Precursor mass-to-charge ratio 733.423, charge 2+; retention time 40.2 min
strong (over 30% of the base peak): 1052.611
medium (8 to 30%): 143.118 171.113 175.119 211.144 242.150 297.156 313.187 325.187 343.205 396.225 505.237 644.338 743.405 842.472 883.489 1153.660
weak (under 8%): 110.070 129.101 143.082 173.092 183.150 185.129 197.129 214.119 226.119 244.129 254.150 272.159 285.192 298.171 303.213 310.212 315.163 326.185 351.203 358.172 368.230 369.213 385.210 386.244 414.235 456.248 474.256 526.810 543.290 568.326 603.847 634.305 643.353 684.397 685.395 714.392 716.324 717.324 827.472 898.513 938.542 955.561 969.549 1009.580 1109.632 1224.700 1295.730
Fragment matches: 1052.611 y10+ | 242.150 b3+ | 171.113 b2+ | 743.405 y7+ | 644.338 y6+ | 343.205 y3+ | 842.472 y8+ | 1153.660 y11+ | 396.225 b5-H2O+ | 175.119 y1+ | 211.144 internal PL | 143.118 a2+ | 313.187 b4+ | 226.119 internal AAT-H2O | 310.212 internal PLV | 244.129 internal AAT | 955.561 y9+ | 1224.700 y12+ | 543.290 y5+ | 526.810 y10++ | 183.150 internal PL-CO | 414.235 b5+ | 254.150 internal VTA-H2O | 285.192 a4+ | 143.082 internal AA | 938.542 y9-NH3+ | 326.185 y3-NH3+ | 214.119 internal AAA | 1295.730 y13+ | 173.092 internal AT | 272.159 internal VTA | 568.326 y11-H2O++ | 603.847 y12-H2O++
Leading candidate: VAAATPLVVTAEPAR
Reliability: confident, 99%
Runners-up: n/a
Chemical formula: C65H112N18O20
Calculated monoisotopic mass: 1464.8300 Da
Matched intensity: 68%
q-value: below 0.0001
Protein match: Glutamine-dependent NAD(+) synthetase (nadE, Q0RKR0)
Protein positions: 46-60
Observed mass: 1464.831 Da
Order not fixed by the main ion series: V1-A2, A11-E12, P13-A14

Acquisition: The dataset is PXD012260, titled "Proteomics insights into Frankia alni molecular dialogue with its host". The sample originates from Frankia alni ACN14a. Sample details: strain: ACN14a. Digestion enzyme: trypsin. The measurements were made on Q Exactive.